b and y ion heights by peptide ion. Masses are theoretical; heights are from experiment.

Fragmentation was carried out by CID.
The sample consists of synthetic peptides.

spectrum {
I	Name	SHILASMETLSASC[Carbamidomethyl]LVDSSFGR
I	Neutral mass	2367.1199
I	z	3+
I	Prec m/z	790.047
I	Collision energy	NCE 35
mz  I(rel)  annotation
225.098  2  b2
232.140  6  y2
233.624  2  y4(2+)
261.655  3  b5(2+)
338.182  8  b3
379.209  42  y3
384.188  2  y7(2+)
435.213  3  b8(2+)
440.730  3  y8(2+)
451.266  8  b4
466.241  57  y4
485.737  8  b9(2+)
520.745  8  y9(2+)
522.303  9  b5
542.279  14  b10(2+)
553.273  55  y5
564.261  18  y10(2+)
585.795  18  b11(2+)
599.780  17  y11(2+)
609.336  8  b6
621.313  15  b12(2+)
643.296  22  y12(2+)
664.829  25  b13(2+)
668.300  58  y6
699.838  15  y13(2+)
740.376  32  b7
744.845  60  b14(2+)
750.362  31  y14(2+)
767.368  80  y7
801.387  20  b15(2+)
814.883  17  y15(2+)
869.419  12  b8
880.452  40  y8
908.434  74  b17(2+)
923.919  12  y17(2+)
951.950  92  b18(2+)
959.438  11  y18(2+)
970.466  22  b9
995.466  100  b19(2+)
1015.980  5  y19(2+)
1040.483  46  y9
1069.001  69  b20(2+)
1072.522  12  y20(2+)
1083.550  28  b10
1097.511  22  b21(2+)
1127.515  43  y10
1141.051  5  y21(2+)
1170.582  8  b11
1198.552  9  y11
1241.620  3  b12
1285.584  11  y12
1328.651  6  b13
1398.668  2  y13
}

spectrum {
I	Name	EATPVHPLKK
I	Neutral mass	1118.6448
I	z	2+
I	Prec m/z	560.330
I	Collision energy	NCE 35
mz  I(rel)  annotation
302.135  11  b3
409.766  56  y7(2+)
423.229  33  b8(2+)
460.290  89  y8(2+)
485.345  56  y4
487.277  22  b9(2+)
495.808  44  y9(2+)
498.256  22  b5
622.404  22  y5
635.315  33  b6
818.525  100  y7
845.452  22  b8
973.547  44  b9
}

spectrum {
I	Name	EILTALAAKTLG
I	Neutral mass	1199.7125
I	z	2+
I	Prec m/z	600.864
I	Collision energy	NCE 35
mz  I(rel)  annotation
189.123  8  y2
243.134  4  b2
290.171  8  y3
356.218  3  b3
418.266  31  y4
456.282  4  b9(2+)
457.266  6  b4
479.800  3  y10(2+)
489.303  58  y5
506.806  42  b10(2+)
528.303  15  b5
536.342  2  y11(2+)
560.340  44  y6
563.348  100  b11(2+)
641.387  19  b6
673.424  35  y7
712.424  28  b7
744.461  12  y8
783.461  28  b8
845.509  15  y9
911.556  25  b9
958.593  10  y10
1012.604  90  b10
}

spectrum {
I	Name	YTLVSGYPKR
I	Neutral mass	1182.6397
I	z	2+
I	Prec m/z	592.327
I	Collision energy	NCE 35
mz  I(rel)  annotation
175.119  4  y1
265.118  5  b2
303.214  1  y2
354.195  7  y6(2+)
378.202  8  b3
400.267  18  y3
403.730  9  y7(2+)
460.272  32  y8(2+)
477.271  8  b4
505.271  3  b9(2+)
510.795  15  y9(2+)
563.330  12  y4
564.303  12  b5
620.352  36  y5
621.324  10  b6
707.383  100  y6
784.388  4  b7
806.452  40  y7
919.536  20  y8
1009.535  4  b9
1020.584  1  y9
}

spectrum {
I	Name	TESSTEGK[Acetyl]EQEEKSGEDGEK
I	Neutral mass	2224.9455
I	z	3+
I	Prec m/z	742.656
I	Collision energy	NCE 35
mz  I(rel)  annotation
231.098  3  b2
318.130  1  b3
333.177  2  y3
618.273  2  y11(2+)
635.252  1  b6
682.794  3  y12(2+)
721.300  1  y7
767.847  1  y13(2+)
796.850  19  b14(2+)
860.879  10  y15(2+)
911.403  10  y16(2+)
954.919  17  y17(2+)
998.435  100  y18(2+)
}

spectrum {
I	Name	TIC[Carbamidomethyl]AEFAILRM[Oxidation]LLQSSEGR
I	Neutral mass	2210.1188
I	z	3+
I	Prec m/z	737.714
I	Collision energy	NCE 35
mz  I(rel)  annotation
215.139  1  b2
361.183  3  y3
375.170  2  b3
448.215  4  y4
535.247  6  y5
588.316  2  b10(2+)
596.809  5  y10(2+)
653.351  4  y11(2+)
661.833  12  b11(2+)
663.306  15  y6
709.893  5  y12(2+)
718.375  5  b12(2+)
774.917  8  b13(2+)
776.390  8  y7
818.946  6  y14(2+)
838.947  4  b14(2+)
882.463  4  b15(2+)
883.467  9  y15(2+)
918.985  16  y16(2+)
990.500  4  b17(2+)
999.001  100  y17(2+)
1036.509  2  y9
}

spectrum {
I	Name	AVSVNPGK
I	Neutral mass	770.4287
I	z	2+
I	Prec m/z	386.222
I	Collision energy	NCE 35
mz  I(rel)  annotation
171.113  28  b2
258.145  3  b3
301.187  5  y3
350.703  2  y7(2+)
415.230  4  y4
471.256  1  b5
514.298  4  y5
601.330  100  y6
}